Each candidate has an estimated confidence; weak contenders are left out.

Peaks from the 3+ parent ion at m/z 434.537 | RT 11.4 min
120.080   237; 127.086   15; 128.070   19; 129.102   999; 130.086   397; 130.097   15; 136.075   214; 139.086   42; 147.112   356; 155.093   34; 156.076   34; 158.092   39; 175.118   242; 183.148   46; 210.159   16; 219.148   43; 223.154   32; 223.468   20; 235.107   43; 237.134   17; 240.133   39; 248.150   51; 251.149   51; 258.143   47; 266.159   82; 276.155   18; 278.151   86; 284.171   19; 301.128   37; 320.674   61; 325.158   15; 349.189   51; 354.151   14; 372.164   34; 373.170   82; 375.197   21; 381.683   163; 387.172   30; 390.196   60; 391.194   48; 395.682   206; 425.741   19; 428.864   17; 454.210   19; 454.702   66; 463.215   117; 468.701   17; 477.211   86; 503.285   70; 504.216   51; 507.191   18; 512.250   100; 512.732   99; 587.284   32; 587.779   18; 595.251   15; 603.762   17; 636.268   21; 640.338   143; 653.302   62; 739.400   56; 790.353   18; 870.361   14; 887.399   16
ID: HKESGNHYAMK [0.99]
Modifications: none
Chemical formula: C55H84N18O17S
Matched intensity: 58%
Organism: Mus musculus
Observed mass: 1300.589 Da
Ion assignments: 147.112 y1; 278.151 y2; 349.189 y3; 512.250 y4; 325.158 y5++; 454.210 y8++; 266.159 b2; 653.302 b6; 790.353 b7; 395.682 b7++; 477.211 b8++; 512.732 b9++; 129.102 y1-H2O; 130.086 y1-NH3; 248.150 b2-H2O; 636.268 b6-NH3; 387.172 b7-NH3++; 468.701 b8-NH3++; 504.216 b9-NH3++; 428.864 p-NH3+++; 372.164 internal-HYA; 136.075 imm(Y)

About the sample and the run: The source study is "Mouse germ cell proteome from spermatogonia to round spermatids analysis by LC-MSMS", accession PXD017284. Sample source (organism): Mus musculus. Sample details: material: male germ cells; fraction: fraction 1. The protein sample was treated with trypsin for digestion. Which instrument and fragmentation? Q Exactive HF and HCD.